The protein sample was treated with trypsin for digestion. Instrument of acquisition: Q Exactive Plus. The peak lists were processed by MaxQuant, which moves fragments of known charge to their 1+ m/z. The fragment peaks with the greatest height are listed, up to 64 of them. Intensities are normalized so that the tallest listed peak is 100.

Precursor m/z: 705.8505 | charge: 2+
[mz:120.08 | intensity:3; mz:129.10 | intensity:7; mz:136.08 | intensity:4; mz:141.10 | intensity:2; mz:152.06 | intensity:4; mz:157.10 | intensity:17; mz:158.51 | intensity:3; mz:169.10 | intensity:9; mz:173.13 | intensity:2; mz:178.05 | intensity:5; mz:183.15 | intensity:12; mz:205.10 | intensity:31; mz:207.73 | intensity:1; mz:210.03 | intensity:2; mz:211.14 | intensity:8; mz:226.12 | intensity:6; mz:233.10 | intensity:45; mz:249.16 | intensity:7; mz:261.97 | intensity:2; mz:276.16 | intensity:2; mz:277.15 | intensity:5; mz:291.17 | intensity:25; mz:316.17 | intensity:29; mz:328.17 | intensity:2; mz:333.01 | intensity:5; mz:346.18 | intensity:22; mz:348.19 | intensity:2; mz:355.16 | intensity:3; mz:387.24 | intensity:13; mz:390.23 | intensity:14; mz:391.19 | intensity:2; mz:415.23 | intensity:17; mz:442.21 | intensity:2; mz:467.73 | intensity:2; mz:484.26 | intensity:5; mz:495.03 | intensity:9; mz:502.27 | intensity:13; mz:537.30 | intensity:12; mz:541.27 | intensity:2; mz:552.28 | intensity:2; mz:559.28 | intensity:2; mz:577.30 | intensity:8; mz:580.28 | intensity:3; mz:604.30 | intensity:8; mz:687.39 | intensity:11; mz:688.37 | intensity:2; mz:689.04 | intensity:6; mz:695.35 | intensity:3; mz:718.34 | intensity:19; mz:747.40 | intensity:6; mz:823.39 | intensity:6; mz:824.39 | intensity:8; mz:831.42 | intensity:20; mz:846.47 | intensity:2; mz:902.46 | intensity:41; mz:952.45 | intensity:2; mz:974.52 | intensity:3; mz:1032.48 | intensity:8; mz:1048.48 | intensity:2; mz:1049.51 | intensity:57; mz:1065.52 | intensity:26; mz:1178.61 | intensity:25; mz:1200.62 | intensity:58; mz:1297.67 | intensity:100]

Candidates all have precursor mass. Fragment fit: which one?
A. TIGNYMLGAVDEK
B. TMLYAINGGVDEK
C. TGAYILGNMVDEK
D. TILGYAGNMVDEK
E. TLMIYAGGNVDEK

Candidate B, TMLYAINGGVDEK. Matched fragment ions of the b and y series: 2 for A, 11 for B, 2 for C, 2 for D and 7 for E.

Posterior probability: 99%
Fragment annotation: 129.10: y1-18, 136.08: Y immonium, 205.10: a2, 233.10: b2, 276.16: y2, 328.17: b3-18, 346.18: b3, 348.19: internal-LYA, 391.19: y3, 552.28: a5, 580.28: b5, 604.30: y6, 718.34: y7, 831.42: y8, 902.46: y9, 1065.52: y10, 1178.61: y11